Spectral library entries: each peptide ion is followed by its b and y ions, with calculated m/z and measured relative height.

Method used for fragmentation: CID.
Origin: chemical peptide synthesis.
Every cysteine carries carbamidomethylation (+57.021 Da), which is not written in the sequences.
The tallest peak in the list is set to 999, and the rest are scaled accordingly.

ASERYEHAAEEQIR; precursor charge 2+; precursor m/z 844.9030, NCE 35
288.119;40 "b3",
416.262;270 "y3",
437.196;20 "b7²⁺",
444.220;140 "b4",
472.715;50 "b8²⁺",
477.244;20 "y8²⁺",
508.233;40 "b9²⁺",
545.304;509 "y4",
572.755;40 "b10²⁺",
607.283;60 "b5",
623.297;40 "y10²⁺",
637.276;150 "b11²⁺",
674.347;100 "y5",
701.305;999 "b12²⁺",
736.326;579 "b6",
745.384;220 "y6",
757.847;90 "b13²⁺",
765.868;100 "y12²⁺",
809.384;70 "y13²⁺",
816.421;280 "y7",
873.385;160 "b7",
944.422;130 "b8",
953.480;889 "y8",
1015.459;140 "b9",
1082.522;170 "y9",
1144.502;460 "b10",
1245.586;390 "y10",
1273.544;270 "b11",
1401.603;60 "b12",
1514.687;160 "b13"

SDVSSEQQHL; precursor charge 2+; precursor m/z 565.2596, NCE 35
203.066;80 "b2",
269.161;100 "y2",
302.135;290 "b3",
371.180;130 "y6²⁺",
389.167;240 "b4",
397.219;160 "y3",
414.696;30 "y7²⁺",
464.230;539 "y8²⁺",
476.199;60 "b5",
499.712;190 "b9²⁺",
521.744;30 "y9²⁺",
525.278;230 "y4",
605.241;130 "b6",
654.321;270 "y5",
733.300;70 "b7",
741.353;539 "y6",
828.385;999 "y7",
861.358;60 "b8",
927.453;110 "y8",
998.417;10 "b9"

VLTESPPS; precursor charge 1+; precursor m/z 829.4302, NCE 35
300.155;999 "y3",
387.187;170 "y4",
516.230;10 "y5",
530.282;60 "b5",
617.278;90 "y6",
627.335;170 "b6",
724.388;40 "b7"

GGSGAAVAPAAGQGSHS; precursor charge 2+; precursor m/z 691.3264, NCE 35
330.141;20 "y3",
387.162;20 "y4",
401.178;40 "b6",
500.246;120 "b7",
526.760;30 "y12²⁺",
571.283;230 "b8",
572.242;110 "y6",
634.305;10 "y15²⁺",
638.805;40 "b16²⁺",
643.279;40 "y7",
714.317;20 "y8",
739.373;20 "b10",
810.410;60 "b11",
811.369;999 "y9",
882.406;729 "y10",
981.475;200 "y11",
995.490;20 "b13",
1052.512;100 "y12"

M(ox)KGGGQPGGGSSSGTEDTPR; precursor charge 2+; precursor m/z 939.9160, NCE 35
373.219;210 "y3",
488.246;53 "y4",
575.261;158 "b6",
652.789;53 "y14²⁺",
775.358;53 "y7",
802.351;53 "y18²⁺",
862.390;53 "y8",
866.398;53 "y19²⁺",
949.422;53 "y9",
1036.454;26 "y10",
1093.476;53 "y11",
1150.497;79 "y12",
1207.519;53 "y13",
1304.571;999 "y14",
1489.651;26 "y16",
1506.613;237 "b17",
1546.673;26 "y17",
1603.694;131 "y18",
1607.660;26 "b18"

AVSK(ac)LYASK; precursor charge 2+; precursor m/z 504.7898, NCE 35
171.113;140 "b2",
234.145;110 "y2",
258.145;60 "b3",
305.182;200 "y3",
419.737;999 "y7²⁺",
428.250;30 "b4",
468.245;330 "y4",
469.271;120 "y8²⁺",
541.334;170 "b5",
581.329;240 "y5",
704.398;120 "b6",
751.435;100 "y6",
775.435;130 "b7",
838.467;859 "y7",
862.467;60 "b8"

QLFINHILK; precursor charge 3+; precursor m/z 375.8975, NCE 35
312.695;999 "y5²⁺",
369.237;375 "y6²⁺",
442.771;749 "y7²⁺"

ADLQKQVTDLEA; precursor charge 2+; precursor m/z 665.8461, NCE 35
219.098;30 "y2",
300.155;10 "b3",
332.182;40 "y3",
428.214;40 "b4",
447.209;30 "y4",
500.259;60 "b9²⁺",
516.272;30 "y9²⁺",
548.256;160 "y5",
556.309;160 "b5",
572.814;60 "y10²⁺",
621.322;999 "b11²⁺",
630.328;10 "y11²⁺",
647.325;50 "y6",
684.367;40 "b6",
775.383;30 "y7",
783.436;200 "b7",
884.484;100 "b8",
903.478;40 "y8",
999.511;100 "b9",
1112.595;200 "b10"

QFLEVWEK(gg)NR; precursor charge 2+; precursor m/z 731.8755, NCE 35
276.134;60 "b2",
289.162;70 "y2",
389.218;90 "b3",
423.714;20 "y5²⁺",
473.249;30 "y6²⁺",
518.261;60 "b4",
531.300;300 "y3",
537.770;80 "y7²⁺",
594.312;100 "y8²⁺",
617.329;140 "b5",
644.820;20 "b9²⁺",
660.342;430 "y4",
667.846;20 "y9²⁺",
803.409;40 "b6",
846.422;999 "y5",
932.451;70 "b7",
945.490;390 "y6",
1074.533;190 "y7",
1174.589;30 "b8",
1187.617;100 "y8",
1288.632;20 "b9"

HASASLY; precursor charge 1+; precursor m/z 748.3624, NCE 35
209.103;20 "b2",
295.165;10 "y2",
296.135;70 "b3",
367.172;150 "b4",
382.197;20 "y3",
454.204;180 "b5",
540.266;70 "y5",
567.289;999 "b6",
611.304;30 "y6"

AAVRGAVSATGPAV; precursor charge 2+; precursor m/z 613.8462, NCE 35
286.176;340 "y3",
343.198;400 "y4",
356.709;10 "b8²⁺",
398.251;110 "b4",
444.245;549 "y5",
455.272;20 "b5",
471.262;40 "b11²⁺",
515.282;170 "y6",
519.788;300 "b12²⁺",
526.310;160 "b6",
542.809;110 "y12²⁺",
555.307;949 "b13²⁺",
578.328;80 "y13²⁺",
602.314;569 "y7",
625.378;999 "b7",
701.383;100 "y8",
712.410;250 "b8",
772.420;10 "y9",
783.447;899 "b9",
829.441;70 "y10",
884.495;859 "b10",
941.516;709 "b11",
985.543;30 "y11",
1109.606;30 "b13"

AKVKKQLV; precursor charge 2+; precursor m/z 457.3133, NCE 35
200.139;200 "b2",
231.170;50 "y2",
299.208;100 "b3",
342.232;40 "b6²⁺",
357.747;30 "y6²⁺",
359.229;30 "y3",
398.774;999 "b7²⁺",
421.795;170 "y7²⁺",
427.303;110 "b4",
487.324;130 "y4",
555.398;60 "b5",
615.419;210 "y5",
683.456;70 "b6",
714.487;460 "y6",
796.540;20 "b7"